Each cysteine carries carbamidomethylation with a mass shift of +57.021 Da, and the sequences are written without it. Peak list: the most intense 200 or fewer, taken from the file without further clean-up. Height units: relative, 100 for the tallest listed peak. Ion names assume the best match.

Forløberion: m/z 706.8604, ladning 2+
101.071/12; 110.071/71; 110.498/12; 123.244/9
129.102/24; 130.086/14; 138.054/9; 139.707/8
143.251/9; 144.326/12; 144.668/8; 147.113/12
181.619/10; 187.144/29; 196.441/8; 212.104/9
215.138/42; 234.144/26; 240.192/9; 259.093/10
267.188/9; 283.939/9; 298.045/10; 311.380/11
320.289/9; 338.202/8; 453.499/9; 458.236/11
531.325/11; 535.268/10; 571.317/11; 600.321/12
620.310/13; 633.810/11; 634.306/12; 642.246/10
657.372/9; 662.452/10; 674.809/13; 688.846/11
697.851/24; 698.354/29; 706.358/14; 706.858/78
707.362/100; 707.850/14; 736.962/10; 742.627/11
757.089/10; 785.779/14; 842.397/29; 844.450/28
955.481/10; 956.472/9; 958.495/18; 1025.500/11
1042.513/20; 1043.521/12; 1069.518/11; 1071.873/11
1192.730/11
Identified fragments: 707.362 is prec²⁺ M+1, 706.858 is prec²⁺, 110.071 is imm. H, 698.354 is prec-H2O²⁺ M+1, 842.397 is b7, 234.144 is y2, 129.102 is y1-H2O, 697.851 is prec-H2O²⁺, 1042.513 is b9, 130.086 is y1-NH3, 101.071 is imm. Q, 634.306 is b11²⁺ M+1, 147.113 is y1, 1043.521 is b9 M+1, 633.810 is b11²⁺, 458.236 is y4, 571.317 is y5, 955.481 is b8
Best candidate: AQRLEEDLSHSK (prob. 0.90)
Formula: C58H97N19O22; Error: +0.5 ppm; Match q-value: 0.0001; Species: Sparus aurata; Neutral mass: 1411.706 Da

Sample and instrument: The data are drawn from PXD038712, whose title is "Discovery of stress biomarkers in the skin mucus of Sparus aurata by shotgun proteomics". Organism of origin: Sparus aurata. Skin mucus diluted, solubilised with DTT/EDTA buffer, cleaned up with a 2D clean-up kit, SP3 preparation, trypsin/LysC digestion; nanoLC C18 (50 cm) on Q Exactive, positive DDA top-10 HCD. Recorded for this sample: material: skin mucus; treatment: hypoxia. Digestion of the proteins employed trypsin. Instrument | Q Exactive.